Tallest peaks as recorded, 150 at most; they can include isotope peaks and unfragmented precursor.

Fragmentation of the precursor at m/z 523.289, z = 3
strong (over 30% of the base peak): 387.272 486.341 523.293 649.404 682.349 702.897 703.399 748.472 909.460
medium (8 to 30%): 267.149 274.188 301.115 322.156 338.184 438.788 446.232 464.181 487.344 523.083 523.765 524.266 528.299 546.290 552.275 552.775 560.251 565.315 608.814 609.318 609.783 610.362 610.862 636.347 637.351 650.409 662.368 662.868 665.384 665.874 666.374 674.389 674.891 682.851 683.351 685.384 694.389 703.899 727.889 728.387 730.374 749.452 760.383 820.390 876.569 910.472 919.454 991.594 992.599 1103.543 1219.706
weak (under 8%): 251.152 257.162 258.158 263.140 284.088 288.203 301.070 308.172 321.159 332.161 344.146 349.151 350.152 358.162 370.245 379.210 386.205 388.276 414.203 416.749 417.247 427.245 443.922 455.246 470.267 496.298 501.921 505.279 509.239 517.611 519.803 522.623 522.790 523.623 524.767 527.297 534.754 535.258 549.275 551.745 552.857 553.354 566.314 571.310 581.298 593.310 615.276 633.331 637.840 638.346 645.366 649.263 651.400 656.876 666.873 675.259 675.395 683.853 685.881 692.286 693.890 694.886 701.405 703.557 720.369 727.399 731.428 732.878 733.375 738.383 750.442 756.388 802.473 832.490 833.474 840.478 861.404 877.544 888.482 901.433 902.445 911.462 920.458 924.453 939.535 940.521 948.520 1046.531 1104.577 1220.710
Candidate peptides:
1. YGQDLDKVYVLVR (confidence 0.99)
Modifications: none
Formula: C72H114N18O21
Monoisotopic mass: 1566.8406 Da
Intensity explained: 49%
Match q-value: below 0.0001
Precursor neutral mass: 1566.845 Da
Explained peaks: 257.162 y2-NH3, 263.140 internal VY, 274.188 y2, 301.115 internal GQD, 321.159 a3, 344.146 internal DLD, 349.151 b3, 370.245 y3-NH3, 387.272 y3, 388.276 y3 isotope, 438.788 y7++, 464.181 b4, 486.341 y4, 487.344 y4 isotope, 496.298 y8++, 517.611 parent-NH3+++, 610.362 y10++, 610.862 y10++ isotope, 649.404 y5, 650.409 y5 isotope, 665.384 y11-H2O++, 665.874 y11-NH3++, 666.374 y11-NH3++ isotope, 666.873 y11-NH3++ 2nd isotope, 674.389 y11++, 674.891 y11++ isotope, 675.259 b6-NH3, 675.395 y11++ 2nd isotope, 692.286 b6, 693.890 y12-H2O++, 694.389 y12-NH3++, 694.886 y12-NH3++ isotope, 702.897 y12++, 703.399 y12++ isotope, 703.899 y12++ 2nd isotope, 748.472 y6, 820.390 b7, 876.569 y7, 919.454 b8, 920.458 b8 isotope, 991.594 y8, 992.599 y8 isotope, 1219.706 y10, 1220.710 y10 isotope

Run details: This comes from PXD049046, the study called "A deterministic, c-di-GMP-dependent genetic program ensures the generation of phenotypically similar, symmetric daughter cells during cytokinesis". organism=Myxococcus xanthus. The sample: material: cells; treatment: biotin 100 µM and cephalexin 35 µg/ml; time: 4 h; medium: 1% CTT liquid medium; extract: streptavidin enrichment of biotinylated proteins, on-bead tryptic digest. For digestion, trypsin was used. These are HCD spectra acquired on Orbitrap Exploris 480.